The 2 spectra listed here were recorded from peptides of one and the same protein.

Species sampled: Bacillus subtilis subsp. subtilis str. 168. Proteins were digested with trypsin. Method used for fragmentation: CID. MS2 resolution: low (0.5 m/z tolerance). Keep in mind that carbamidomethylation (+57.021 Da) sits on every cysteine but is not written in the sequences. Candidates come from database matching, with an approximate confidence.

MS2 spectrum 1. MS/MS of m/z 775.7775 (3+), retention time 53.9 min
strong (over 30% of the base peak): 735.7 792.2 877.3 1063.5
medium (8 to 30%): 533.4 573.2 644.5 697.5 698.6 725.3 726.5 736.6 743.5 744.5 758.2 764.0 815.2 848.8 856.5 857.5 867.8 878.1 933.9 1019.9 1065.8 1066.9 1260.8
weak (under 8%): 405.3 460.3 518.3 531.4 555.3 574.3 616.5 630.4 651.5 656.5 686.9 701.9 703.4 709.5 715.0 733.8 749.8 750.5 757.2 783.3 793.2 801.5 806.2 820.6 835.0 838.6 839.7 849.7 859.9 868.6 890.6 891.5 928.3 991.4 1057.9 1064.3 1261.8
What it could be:
1) AESGDLGILPGHIPTVAPLKIGAV (prob. 99%)
Explained peaks: 460.3 is b5, 533.4 is y11++, 555.3 is b6-H2O, 573.2 is b6, 630.4 is b7, 697.5 is y7, 698.6 is y7 M+1, 735.7 is y15++, 743.5 is b8, 744.5 is b8 M+1, 792.2 is y16++, 815.2 is b17++, 838.6 is b9-H2O, 848.8 is y17++, 856.5 is b9, 857.5 is b9 M+1, 877.3 is y18++, 933.9 is y19++, 991.4 is y20++, 1019.9 is y21++, 1063.5 is y22++, 1065.8 is y11, 1066.9 is y11 M+1, 1260.8 is b13, 1261.8 is b13 M+1

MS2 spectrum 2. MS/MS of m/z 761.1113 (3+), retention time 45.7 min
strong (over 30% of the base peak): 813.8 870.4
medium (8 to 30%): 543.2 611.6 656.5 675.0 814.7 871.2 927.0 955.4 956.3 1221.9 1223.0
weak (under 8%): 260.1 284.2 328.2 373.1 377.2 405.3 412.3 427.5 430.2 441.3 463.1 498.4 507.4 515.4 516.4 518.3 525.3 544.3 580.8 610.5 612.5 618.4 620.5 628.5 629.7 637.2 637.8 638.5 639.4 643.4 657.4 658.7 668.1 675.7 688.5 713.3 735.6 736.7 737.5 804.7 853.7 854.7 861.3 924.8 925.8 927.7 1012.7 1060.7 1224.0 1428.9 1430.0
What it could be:
1) SGDLGILPGHIPTVAPLKIGAVR (prob. 99%)
Explained peaks: 412.3 is b5-H2O, 427.5 is y8++, 430.2 is b5, 498.4 is y5-NH3, 515.4 is y5, 516.4 is y5 M+1, 525.3 is b6-H2O, 611.6 is y12++, 628.5 is a7, 637.2 is y19+++, 638.5 is b7-H2O, 639.4 is b7-H2O M+1, 656.5 is b7, 657.4 is b7 M+1, 668.1 is y13++, 675.0 is y20+++, 713.3 is y21+++, 804.7 is y16-H2O++, 813.8 is y16++, 853.7 is y8, 854.7 is y8 M+1, 861.3 is y17-H2O++, 870.4 is y17++, 927.0 is y18++, 955.4 is y19++, 1060.7 is b11, 1221.9 is y12, 1223.0 is y12 M+1, 1428.9 is b15, 1430.0 is b15 M+1

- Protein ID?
  ATP synthase epsilon chain (atpC, P37812).

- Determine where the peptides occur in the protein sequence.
  AESGDLGILPGHIPTVAPLKIGAV (27-50), SGDLGILPGHIPTVAPLKIGAVR (29-51).

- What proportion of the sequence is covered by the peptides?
  They account for 25 of the protein's 132 residues (19%).